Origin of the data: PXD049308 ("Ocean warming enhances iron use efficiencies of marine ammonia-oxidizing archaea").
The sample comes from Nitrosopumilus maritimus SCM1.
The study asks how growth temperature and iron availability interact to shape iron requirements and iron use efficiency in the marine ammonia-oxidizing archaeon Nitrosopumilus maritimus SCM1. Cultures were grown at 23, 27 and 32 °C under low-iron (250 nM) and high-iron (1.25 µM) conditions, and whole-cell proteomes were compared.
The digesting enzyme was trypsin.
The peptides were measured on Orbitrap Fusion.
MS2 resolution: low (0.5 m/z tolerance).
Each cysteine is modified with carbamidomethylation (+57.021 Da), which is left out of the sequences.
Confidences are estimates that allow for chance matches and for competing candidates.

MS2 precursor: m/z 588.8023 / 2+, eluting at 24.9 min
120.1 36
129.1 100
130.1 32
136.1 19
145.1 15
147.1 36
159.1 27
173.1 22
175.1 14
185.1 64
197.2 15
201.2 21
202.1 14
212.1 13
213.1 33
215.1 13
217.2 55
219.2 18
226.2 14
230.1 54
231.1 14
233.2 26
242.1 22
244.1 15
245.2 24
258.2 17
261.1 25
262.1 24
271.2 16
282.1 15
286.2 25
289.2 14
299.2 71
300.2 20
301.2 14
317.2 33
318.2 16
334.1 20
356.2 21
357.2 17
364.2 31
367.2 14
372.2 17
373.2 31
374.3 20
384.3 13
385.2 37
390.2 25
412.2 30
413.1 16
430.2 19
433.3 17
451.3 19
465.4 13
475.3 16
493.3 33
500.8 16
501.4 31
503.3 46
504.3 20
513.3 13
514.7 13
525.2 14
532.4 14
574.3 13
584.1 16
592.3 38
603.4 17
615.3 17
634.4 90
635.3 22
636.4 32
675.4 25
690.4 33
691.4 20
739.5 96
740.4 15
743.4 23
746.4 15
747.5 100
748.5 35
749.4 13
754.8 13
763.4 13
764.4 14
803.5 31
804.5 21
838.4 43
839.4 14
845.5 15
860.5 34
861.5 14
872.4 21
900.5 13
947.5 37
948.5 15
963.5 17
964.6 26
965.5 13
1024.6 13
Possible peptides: {"DNSLIMLQDK": "very strong"}
Mods: none; Monoisotopic mass: 1175.5856 Da; Error: +3.8 ppm; Cleavages seen: 8 of 9; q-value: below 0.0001; Organism: Nitrosopumilus maritimus; Measured neutral mass: 1175.590 Da; Residues the ladder does not order: D1-N2
Annotated peaks:
y1 +K	147.1
y2 +D	262.1
y3 +Q	390.2
y4 +L	503.3
y5 +M	634.4
y6 +I	747.5
y7 +L	860.5
y8 +S	947.5
b2 +DN	230.1
b3 +S	317.2
b4 +L	430.2
y1-H2O	129.1
y3-H2O	372.2
b2-H2O	212.1
b2-NH3	213.1
b3-H2O	299.2
b4-H2O	412.2
a3	289.2
y4 13C	504.3
y5 13C	635.3
y6 13C	748.5
y7 13C	861.5
y8 13C	948.5